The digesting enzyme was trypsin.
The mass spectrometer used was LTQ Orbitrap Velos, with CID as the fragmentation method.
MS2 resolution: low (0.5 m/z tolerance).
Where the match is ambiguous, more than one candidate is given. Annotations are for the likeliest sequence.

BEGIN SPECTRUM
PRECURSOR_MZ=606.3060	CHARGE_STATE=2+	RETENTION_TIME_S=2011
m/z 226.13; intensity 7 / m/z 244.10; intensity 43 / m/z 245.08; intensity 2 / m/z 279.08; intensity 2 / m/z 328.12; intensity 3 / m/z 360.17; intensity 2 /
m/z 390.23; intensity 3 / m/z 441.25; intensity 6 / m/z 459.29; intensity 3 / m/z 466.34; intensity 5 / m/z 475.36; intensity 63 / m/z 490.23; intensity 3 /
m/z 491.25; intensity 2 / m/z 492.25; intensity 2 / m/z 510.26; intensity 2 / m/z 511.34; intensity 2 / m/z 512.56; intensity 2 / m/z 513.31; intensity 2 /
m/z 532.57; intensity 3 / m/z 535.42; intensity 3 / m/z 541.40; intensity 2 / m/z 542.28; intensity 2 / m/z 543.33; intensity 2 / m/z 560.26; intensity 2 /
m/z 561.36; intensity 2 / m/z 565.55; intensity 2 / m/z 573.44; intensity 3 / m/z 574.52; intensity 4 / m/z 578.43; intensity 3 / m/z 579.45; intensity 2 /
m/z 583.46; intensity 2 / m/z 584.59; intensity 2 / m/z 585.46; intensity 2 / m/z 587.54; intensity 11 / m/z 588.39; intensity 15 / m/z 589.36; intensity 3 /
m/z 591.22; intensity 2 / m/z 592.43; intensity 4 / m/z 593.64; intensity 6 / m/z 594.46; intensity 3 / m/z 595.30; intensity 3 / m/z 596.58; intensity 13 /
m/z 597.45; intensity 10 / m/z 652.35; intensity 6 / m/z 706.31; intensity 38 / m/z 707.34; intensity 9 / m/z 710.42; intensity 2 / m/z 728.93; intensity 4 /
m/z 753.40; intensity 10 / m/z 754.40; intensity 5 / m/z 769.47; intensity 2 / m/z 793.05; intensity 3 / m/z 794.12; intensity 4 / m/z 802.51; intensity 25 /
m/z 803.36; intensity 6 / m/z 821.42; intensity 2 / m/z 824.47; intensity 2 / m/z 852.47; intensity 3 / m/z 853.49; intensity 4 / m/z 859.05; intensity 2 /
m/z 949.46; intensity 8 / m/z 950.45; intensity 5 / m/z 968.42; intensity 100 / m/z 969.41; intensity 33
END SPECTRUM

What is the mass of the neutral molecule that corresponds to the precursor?
Computed: 1210.597 Da. Method: (m/z − 1.00728) × 2.

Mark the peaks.
226.13 (y2-H2O); 244.10 (y2); 360.17 (b3); 459.29 (b4); 475.36 (y9++); 560.26 (b5); 652.35 (y6); 753.40 (y7); 754.40 (b7); 852.47 (y8); 853.49 (b8); 949.46 (y9); 968.42 (b9); 969.41 (b9 isotope)

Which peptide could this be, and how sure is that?
FDPVTGHVDPK - very high

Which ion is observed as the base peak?
The peak at m/z 968.42 is the ion b9, which here means the first 9 residues (FDPVTGHVD), charge 1+.

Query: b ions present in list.
b3, b4, b5, b7, b8 and b9.